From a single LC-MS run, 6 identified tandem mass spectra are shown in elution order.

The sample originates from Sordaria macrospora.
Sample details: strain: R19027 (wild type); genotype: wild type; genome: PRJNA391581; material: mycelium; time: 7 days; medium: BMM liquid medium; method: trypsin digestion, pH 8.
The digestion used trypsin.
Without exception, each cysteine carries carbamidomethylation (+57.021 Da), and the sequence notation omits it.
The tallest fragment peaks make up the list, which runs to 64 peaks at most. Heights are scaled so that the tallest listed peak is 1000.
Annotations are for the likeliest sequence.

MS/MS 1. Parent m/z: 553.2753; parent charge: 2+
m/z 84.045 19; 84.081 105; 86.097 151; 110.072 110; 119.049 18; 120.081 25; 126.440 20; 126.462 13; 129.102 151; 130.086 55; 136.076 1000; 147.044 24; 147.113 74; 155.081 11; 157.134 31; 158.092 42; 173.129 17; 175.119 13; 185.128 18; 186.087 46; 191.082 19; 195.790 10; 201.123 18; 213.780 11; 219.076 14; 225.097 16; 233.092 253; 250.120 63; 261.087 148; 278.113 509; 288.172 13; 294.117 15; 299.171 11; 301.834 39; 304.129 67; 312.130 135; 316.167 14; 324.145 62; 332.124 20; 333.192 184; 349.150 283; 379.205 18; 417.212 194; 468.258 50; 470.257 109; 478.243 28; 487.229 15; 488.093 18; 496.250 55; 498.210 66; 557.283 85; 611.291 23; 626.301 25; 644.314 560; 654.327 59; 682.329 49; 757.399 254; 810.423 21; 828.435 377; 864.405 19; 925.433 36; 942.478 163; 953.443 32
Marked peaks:
ion	m/z
y1	147.113
y2	333.192
y4	557.283
y5	644.314
y6	757.399
y6(2+)	379.205
y7	828.435
y8	942.478
b2	278.113
b3	349.150
y1-H2O	129.102
y1-NH3	130.086
y2-NH3	316.167
y5-H2O	626.301
y7-H2O	810.423
b2-NH3	261.087
b3-NH3	332.124
a2	250.120
AI-CO internal	157.134
NA-CO internal	158.092
IS-CO internal	173.129
AI internal	185.128
NA internal	186.087
IS internal	201.123
SH internal	225.097
SSH-H2O internal	294.117
NAI internal	299.171
SSH internal	312.130
HW internal	324.145
SSHW internal	498.210
Imm-K-NH3	84.081
Imm-L/I	86.097
Imm-H	110.072
Imm-Y	136.076
Best hit: YNAISSHWK
Confidence: confident
Precursor error: +0.7 ppm
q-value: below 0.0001
From protein: Uncharacterized protein (SMACR_04623, A0A8S9A3M3)
Precursor neutral mass: 1104.536 Da

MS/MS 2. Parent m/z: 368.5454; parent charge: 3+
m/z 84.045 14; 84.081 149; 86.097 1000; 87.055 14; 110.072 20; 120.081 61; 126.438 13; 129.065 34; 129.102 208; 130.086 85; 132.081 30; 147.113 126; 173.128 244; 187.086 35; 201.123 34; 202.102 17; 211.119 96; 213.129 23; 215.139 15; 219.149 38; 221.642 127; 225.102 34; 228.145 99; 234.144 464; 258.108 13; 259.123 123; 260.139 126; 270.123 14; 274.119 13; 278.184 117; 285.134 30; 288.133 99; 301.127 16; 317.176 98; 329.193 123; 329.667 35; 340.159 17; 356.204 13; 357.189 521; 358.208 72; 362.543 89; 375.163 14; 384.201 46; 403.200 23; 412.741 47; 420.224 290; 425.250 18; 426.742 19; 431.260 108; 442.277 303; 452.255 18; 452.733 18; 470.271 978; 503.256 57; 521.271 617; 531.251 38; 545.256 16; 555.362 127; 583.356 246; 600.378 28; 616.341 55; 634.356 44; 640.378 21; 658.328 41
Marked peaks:
ion	m/z
y1	147.113
y2	234.144
y3	420.224
y4	521.271
y5	634.356
b2	228.145
b3	357.189
b4	470.271
b5	583.356
y1-H2O	129.102
y1-NH3	130.086
y3-NH3	403.200
y3-NH3(2+)	202.102
y4-H2O	503.256
y5-H2O	616.341
b2-NH3	211.119
b3-NH3	340.159
b7-H2O(2+)	426.742
a3	329.193
a4	442.277
a5	555.362
parent-H2O(3+)	362.543
LT internal	215.139
TW-CO internal	260.139
TW-H2O internal	270.123
WS internal	274.119
TW internal	288.133
Imm-E-H2O	84.045
Imm-K-NH3	84.081
Imm-L/I	86.097
Best hit: ARELLTWSK
Confidence: confident
Precursor error: +0.8 ppm
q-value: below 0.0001
From protein: Acetyl-coenzyme A synthetase (SMACR_04207, A0A8S8ZCQ0)
Precursor neutral mass: 1102.614 Da

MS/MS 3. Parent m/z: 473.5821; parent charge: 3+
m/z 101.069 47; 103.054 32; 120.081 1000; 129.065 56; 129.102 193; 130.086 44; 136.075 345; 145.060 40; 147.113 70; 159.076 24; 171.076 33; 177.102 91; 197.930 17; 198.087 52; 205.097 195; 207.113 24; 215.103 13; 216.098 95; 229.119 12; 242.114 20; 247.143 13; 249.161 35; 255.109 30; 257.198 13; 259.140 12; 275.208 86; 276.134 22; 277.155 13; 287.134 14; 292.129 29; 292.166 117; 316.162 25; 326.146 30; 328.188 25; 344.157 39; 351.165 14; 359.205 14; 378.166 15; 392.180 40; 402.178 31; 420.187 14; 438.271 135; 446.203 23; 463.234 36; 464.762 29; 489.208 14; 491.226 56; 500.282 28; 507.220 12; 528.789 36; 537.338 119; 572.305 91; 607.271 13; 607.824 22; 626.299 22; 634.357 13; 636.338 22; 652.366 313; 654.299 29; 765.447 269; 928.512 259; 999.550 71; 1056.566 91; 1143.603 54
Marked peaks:
ion	m/z
y1	147.113
y2	275.208
y3	438.271
y4	537.338
y5	652.366
y6	765.447
y7	928.512
y7(2+)	464.762
y8	999.550
y8(2+)	500.282
y9	1056.566
y9(2+)	528.789
y10	1143.603
y10(2+)	572.305
y11(2+)	607.824
y12(2+)	636.338
b2	205.097
b3	276.134
b5	420.187
b6	491.226
y1-H2O	129.102
y1-NH3	130.086
y2-H2O	257.198
y5-H2O	634.357
b5-H2O	402.178
a2	177.102
GA internal	129.065
SG internal	145.060
AS internal	159.076
GAS-H2O internal	198.087
DV internal	215.103
GAS internal	216.098
LD internal	229.119
YL-CO internal	249.161
YL internal	277.155
ASGA internal	287.134
GAY internal	292.129
YK internal	292.166
LDV internal	328.188
DVY internal	378.166
YLD internal	392.180
Imm-F	120.081
Imm-Y	136.075
Best hit: FGASGAYLDVYKK
Confidence: confident
Precursor error: +0.2 ppm
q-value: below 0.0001
From protein: Transketolase (SMACR_04018, A0A8S8ZPE7)
Precursor neutral mass: 1417.724 Da

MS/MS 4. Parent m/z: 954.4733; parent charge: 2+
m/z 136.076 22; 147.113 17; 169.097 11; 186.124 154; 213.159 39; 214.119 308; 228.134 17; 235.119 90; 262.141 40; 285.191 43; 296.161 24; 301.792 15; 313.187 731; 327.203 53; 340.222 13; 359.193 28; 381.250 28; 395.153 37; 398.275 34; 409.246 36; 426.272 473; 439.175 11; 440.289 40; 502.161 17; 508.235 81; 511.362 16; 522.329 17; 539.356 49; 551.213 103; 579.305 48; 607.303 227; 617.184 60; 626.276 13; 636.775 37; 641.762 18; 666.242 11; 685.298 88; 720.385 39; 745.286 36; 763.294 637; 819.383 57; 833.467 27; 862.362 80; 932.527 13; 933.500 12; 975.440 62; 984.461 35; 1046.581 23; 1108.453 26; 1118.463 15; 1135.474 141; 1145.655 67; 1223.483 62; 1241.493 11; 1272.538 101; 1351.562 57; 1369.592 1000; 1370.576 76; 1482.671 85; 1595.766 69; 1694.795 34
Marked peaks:
ion	m/z
y1	147.113
y2	262.141
y4	551.213
y5	666.242
y6	763.294
y7	862.362
y8	975.440
y9	1135.474
y10	1272.538
y10(2+)	636.775
y11	1369.592
y11(2+)	685.298
y12	1482.671
y13	1595.766
b2	214.119
b3	313.187
b4	426.272
b5	539.356
b8	933.500
b9	1046.581
b10	1145.655
y6-H2O	745.286
y9-NH3	1118.463
b3-NH3	296.161
b4-NH3	409.246
b5-NH3	522.329
a2	186.124
a3	285.191
a4	398.275
a5	511.362
VL internal	213.159
PH internal	235.119
PHC internal	395.153
PDCE internal	502.161
IPHC internal	508.235
PHCLV internal	607.303
PDCED internal	617.184
Best hit: NVVLIPHCLVPDCEDK
Confidence: confident
Precursor error: +2.1 ppm
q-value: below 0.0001
From protein: Proline--tRNA ligase (SMACR_01158, A0A8S8ZFQ8)
Precursor neutral mass: 1906.932 Da

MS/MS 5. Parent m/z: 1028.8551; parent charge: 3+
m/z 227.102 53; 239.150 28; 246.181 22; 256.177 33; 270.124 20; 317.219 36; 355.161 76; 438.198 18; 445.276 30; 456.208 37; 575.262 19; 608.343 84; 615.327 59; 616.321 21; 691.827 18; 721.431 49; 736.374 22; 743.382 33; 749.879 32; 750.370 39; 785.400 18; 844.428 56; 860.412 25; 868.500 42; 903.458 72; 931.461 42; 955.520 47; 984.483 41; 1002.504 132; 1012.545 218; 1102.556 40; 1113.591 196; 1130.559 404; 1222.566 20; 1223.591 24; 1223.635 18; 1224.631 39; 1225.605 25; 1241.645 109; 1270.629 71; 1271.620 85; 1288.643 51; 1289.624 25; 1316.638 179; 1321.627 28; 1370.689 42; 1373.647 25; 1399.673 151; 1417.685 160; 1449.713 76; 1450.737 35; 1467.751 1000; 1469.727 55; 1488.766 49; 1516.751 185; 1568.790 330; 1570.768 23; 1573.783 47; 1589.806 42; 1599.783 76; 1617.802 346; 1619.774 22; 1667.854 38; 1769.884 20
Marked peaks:
ion	m/z
y2	246.181
y3	317.219
y4	445.276
y5	608.343
y6	721.431
y7	868.500
y8	955.520
y9	1012.545
y10	1113.591
y11	1241.645
y12	1370.689
y13	1467.751
y14	1568.790
y15	1667.854
b2	256.177
b5	615.327
b6	743.382
b7	844.428
b8	931.461
b9	1002.504
b10	1130.559
b11	1316.638
b12	1417.685
b13	1516.751
b14	1617.802
b26(2+)	1469.727
y11-H2O	1223.635
y11-NH3	1224.631
y13-H2O	1449.713
y13-NH3	1450.737
b2-NH3	239.150
b9-H2O	984.483
b12-H2O	1399.673
b13-H2O(2+)	749.879
b13-NH3(2+)	750.370
b14-H2O	1599.783
a10	1102.556
a11	1288.643
a13	1488.766
a14	1589.806
PE internal	227.102
PEQ internal	355.161
TPEQ internal	456.208
Best hit: VRFPDQTSAQWTVTPEQTGSFLYQAVK
Confidence: confident
Precursor error: +2.7 ppm
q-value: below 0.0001
From protein: TUG ubiquitin-like domain-containing protein (SMACR_04581, A0A8S9A758)
Precursor neutral mass: 3083.543 Da

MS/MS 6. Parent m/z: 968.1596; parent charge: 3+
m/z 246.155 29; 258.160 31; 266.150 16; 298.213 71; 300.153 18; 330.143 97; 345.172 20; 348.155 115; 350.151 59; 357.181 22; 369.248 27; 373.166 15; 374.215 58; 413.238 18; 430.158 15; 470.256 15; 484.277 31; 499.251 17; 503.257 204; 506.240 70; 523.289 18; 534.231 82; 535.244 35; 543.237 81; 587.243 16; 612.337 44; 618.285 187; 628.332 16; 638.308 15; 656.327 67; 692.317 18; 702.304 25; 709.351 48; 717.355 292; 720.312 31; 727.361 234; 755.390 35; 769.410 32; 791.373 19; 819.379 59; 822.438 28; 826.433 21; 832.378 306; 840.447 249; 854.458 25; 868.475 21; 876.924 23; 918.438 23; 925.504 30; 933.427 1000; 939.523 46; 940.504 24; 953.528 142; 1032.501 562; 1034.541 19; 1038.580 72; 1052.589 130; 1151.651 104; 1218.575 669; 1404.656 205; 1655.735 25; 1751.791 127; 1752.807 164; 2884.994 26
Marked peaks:
ion	m/z
y2	246.155
y3	374.215
y4	503.257
y5	618.285
y6	717.355
y7	832.378
y8	933.427
y9	1032.501
y10	1218.575
y11	1404.656
y14	1751.791
b3	298.213
b4	369.248
b5	484.277
b7	612.337
b8	727.361
b9	840.447
b10	953.528
b11	1052.589
b6-H2O	523.289
b8-H2O	709.351
b9-H2O	822.438
IAD internal	300.153
PSY-H2O internal	330.143
WW-CO internal	345.172
PSY internal	348.155
YW internal	350.151
WW internal	373.166
LIAD internal	413.238
PSYW internal	534.231
PSYWW internal	720.312
PSYWWV internal	819.379
y14+i	1752.807
Best hit: ALIADGADIIVVPSYWWVTDVDEQAR
Confidence: confident
Precursor error: +0.7 ppm
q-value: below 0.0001
From protein: CN hydrolase domain-containing protein (SMACR_00672, A0A8S8ZY78)
Precursor neutral mass: 2901.457 Da